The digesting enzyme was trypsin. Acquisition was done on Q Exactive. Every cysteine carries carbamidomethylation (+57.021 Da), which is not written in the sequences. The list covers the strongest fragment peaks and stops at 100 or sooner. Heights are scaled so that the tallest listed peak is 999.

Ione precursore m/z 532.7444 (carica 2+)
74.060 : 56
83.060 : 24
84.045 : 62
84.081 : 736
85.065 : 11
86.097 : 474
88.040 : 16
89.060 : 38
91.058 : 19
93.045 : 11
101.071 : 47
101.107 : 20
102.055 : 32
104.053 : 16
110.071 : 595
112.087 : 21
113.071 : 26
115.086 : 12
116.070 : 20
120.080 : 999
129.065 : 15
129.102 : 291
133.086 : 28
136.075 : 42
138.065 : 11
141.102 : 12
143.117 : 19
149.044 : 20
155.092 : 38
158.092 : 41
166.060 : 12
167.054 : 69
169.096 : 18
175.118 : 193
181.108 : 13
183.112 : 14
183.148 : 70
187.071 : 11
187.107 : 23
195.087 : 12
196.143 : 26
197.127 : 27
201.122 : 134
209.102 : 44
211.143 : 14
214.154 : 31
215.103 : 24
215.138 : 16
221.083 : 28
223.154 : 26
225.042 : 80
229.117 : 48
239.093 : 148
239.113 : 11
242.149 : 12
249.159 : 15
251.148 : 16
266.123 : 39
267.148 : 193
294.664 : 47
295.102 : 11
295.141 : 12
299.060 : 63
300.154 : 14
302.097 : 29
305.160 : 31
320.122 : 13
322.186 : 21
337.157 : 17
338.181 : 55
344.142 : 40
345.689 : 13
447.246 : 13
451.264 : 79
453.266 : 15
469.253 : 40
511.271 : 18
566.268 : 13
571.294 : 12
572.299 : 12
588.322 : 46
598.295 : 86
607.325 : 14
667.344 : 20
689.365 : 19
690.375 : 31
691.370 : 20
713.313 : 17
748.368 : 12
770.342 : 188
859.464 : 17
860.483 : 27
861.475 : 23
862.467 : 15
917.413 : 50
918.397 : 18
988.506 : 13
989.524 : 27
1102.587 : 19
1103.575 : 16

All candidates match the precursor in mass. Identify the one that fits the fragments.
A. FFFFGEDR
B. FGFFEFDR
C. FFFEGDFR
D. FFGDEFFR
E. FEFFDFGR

The answer is FFGDEFFR, option D.

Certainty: very strong
Interpreted peaks:
175.118 → y1
322.186 → y2
469.253 → y3
598.295 → y4
770.342 → y6
917.413 → y7
295.141 → b2
158.092 → y1-NH3
305.160 → y2-NH3
267.148 → a2
302.097 → internal GDE
320.122 → internal FGD
84.045 → Imm-E-H2O
88.040 → Imm-D
102.055 → Imm-E
112.087 → Imm-R-NH3
120.080 → Imm-F